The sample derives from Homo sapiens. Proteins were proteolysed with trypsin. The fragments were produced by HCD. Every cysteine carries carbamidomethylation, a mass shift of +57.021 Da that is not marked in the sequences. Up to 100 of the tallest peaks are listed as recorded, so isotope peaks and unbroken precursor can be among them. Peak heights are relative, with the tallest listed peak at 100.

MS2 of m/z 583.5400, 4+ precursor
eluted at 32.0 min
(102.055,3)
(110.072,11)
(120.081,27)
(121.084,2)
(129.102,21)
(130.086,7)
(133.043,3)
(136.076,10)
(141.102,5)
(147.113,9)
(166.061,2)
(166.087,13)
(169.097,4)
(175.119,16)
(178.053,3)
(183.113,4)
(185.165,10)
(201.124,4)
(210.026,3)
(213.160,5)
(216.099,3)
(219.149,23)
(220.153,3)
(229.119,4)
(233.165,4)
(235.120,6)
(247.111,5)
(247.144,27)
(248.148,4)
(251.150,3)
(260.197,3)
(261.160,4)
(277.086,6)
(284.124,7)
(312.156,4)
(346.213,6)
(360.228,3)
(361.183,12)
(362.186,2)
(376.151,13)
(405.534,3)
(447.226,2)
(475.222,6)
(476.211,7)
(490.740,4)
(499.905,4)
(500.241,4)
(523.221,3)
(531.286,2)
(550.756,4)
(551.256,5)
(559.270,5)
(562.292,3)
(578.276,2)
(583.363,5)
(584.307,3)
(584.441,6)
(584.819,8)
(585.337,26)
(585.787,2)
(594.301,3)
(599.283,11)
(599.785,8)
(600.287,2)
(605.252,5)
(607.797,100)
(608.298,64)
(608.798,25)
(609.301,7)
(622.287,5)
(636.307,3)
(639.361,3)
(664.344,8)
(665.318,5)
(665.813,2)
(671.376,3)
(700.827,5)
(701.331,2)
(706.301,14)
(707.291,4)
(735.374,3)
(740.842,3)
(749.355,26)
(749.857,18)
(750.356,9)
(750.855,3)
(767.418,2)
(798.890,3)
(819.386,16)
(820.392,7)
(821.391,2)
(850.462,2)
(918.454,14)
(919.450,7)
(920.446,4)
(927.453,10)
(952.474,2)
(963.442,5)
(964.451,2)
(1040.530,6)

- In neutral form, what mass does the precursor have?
  In daltons, 2330.131, from (m/z − 1.00728) × 4.

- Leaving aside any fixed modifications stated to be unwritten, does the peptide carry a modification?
  Yes. Modification entry: oxidation on M2.

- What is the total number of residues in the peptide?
  19 amino acid residues.

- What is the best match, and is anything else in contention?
  * VM(+15.99)EVFLVPADPHCRPTQYR 0.99

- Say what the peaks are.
  102.055 [Imm-E], 110.072 [Imm-H], 120.081 [Imm-F], 121.084 [Imm-F iso1], 133.043 [Imm-C(cam)], 136.076 [Imm-Y], 141.102 [int. PA-CO], 169.097 [int. PA], 175.119 [y1], 183.113 [b2-CH4SO], 185.165 [int. LV-CO], 201.124 [int. EV-CO], 213.160 [int. LV], 219.149 [int. VF-CO], 220.153 [int. VF-CO iso1], 229.119 [int. EV], 233.165 [int. FL-CO], 235.120 [int. PH], 247.111 [b2], 247.144 [int. VF], 248.148 [int. VF iso1], 261.160 [int. FL], 277.086 [int. M(+15.99)E], 284.124 [int. PAD], 312.156 [b3-CH4SO], 360.228 [int. VFL], 376.151 [b3], 405.534 [y9³⁺], 447.226 [a4], 475.222 [b4], 490.740 [y7²⁺], 499.905 [y12³⁺], 500.241 [y12³⁺ iso1], 523.221 [int. M(+15.99)EVF], 550.756 [y8-NH3²⁺], 551.256 [y8-NH3²⁺ iso1], 559.270 [y8²⁺], 599.283 [y9-NH3²⁺], 599.785 [y9-NH3²⁺ iso1], 600.287 [y9-NH3²⁺ iso2], 607.797 [y9²⁺], 608.298 [y9²⁺ iso1], 608.798 [y9²⁺ iso2], 609.301 [y9²⁺ iso3], 622.287 [b5], 664.344 [y5], 671.376 [b6-CH4SO], 700.827 [y11²⁺], 701.331 [y11²⁺ iso1], 735.374 [b6], 740.842 [y12-NH3²⁺], 749.355 [y12²⁺], 749.857 [y12²⁺ iso1], 750.356 [y12²⁺ iso2], 750.855 [y12²⁺ iso3], 798.890 [y13²⁺], 963.442 [y7-NH3], 964.451 [y7-NH3 iso1]

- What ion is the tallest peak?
  What appears at m/z 607.797 is y9²⁺, namely the last 9 residues (PHCRPTQYR), charge 2+.